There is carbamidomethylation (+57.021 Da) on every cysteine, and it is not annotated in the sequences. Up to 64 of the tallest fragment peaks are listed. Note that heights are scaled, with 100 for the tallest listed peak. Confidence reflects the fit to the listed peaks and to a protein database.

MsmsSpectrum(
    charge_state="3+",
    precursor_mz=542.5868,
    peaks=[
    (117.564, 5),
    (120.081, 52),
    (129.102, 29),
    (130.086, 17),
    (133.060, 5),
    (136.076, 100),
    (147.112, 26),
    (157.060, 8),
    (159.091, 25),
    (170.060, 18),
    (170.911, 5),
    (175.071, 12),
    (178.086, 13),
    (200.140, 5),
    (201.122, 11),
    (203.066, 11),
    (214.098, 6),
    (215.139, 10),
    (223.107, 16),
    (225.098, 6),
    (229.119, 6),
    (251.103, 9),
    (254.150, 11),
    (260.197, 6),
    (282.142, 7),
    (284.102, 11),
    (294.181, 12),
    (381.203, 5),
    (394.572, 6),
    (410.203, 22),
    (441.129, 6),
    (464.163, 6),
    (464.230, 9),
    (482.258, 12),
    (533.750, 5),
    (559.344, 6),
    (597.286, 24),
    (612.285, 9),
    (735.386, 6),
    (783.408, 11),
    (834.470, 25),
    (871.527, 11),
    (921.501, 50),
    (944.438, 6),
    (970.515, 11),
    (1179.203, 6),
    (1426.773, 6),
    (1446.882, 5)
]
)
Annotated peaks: 147.11 y1 | 294.18 y2 | 482.26 y4 | 597.29 y5 | 612.29 y10^2 | 203.07 b2 | 129.10 y1-H2O | 130.09 y1-NH3 | 175.07 a2 | 120.08 immonium F
Call: SDLSHNDFLDSTFK [high]
Theoretical neutral mass: 1624.7369 Da | Precursor mass error: +1.0 ppm | Backbone bonds with an ion: 6 of 13 | Neutral mass: 1624.739 Da | Residues the ladder does not order: S1-D2, L3-S4, H5-L9, S11-T12

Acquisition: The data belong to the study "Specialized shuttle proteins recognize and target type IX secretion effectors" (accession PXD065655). The sample was taken from Flavobacterium johnsoniae. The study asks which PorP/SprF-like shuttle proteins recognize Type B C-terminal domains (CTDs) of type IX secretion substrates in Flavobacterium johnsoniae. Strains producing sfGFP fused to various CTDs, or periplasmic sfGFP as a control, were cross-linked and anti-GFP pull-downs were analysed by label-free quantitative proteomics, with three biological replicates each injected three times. Sample details: strain: CJ1827 (streptomycin-resistant derivative of ATCC 17061); material: cell lysate; medium: Casitone Yeast Extract (CYE); extract: anti-GFP co-immunoprecipitation after DSSO cross-linking. Enzyme used for proteolysis: trypsin. MS/MS acquired on Q Exactive Plus. Where isotope peaks gave a fragment's charge, it was converted to its singly charged m/z.